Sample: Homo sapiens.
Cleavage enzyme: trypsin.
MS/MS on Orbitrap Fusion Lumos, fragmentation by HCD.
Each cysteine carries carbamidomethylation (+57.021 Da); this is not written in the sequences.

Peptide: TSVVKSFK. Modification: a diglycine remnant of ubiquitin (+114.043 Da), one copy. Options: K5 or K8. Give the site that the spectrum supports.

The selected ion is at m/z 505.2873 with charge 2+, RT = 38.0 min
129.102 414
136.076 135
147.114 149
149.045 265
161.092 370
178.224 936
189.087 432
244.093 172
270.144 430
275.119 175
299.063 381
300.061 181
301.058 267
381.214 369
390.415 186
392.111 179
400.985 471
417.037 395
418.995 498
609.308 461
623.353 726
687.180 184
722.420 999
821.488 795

The modified site is K5, giving TSVVK(gg)SFK. Agreement with y1 at 147.114 and y3 at 381.214 is found for K5 but not for K8.

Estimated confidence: very high
What each peak is: {"722.420": "y5", "821.488": "y6", "623.353": "y4", "189.087": "b2", "270.144": "b3-18", "129.102": "y1-18", "161.092": "a2", "381.214": "y3", "147.114": "y1"}